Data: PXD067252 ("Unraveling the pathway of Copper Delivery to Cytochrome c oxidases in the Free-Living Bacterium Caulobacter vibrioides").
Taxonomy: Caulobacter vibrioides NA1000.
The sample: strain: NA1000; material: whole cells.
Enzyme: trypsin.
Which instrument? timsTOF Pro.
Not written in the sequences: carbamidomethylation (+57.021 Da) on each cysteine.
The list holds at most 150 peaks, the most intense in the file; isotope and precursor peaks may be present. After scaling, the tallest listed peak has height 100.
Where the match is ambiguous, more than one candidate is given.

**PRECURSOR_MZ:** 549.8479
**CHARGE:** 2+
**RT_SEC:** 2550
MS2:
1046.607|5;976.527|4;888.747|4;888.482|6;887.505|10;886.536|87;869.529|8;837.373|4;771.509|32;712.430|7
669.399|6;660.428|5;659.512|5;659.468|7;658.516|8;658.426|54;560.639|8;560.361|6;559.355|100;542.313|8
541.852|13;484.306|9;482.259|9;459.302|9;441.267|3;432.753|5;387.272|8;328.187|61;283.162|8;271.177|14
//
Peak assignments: 387.272 y3; 559.355 y5; 658.426 y6; 771.509 y7; 886.536 y8; 328.187 b3; 441.267 b4; 712.430 b7; 271.177 y2-NH3; 560.361 y5 isotope
Peptide matches:
1. VLDIVTAVIR	0.99
PTMs: none | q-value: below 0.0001 | Precursor neutral mass: 1097.681 Da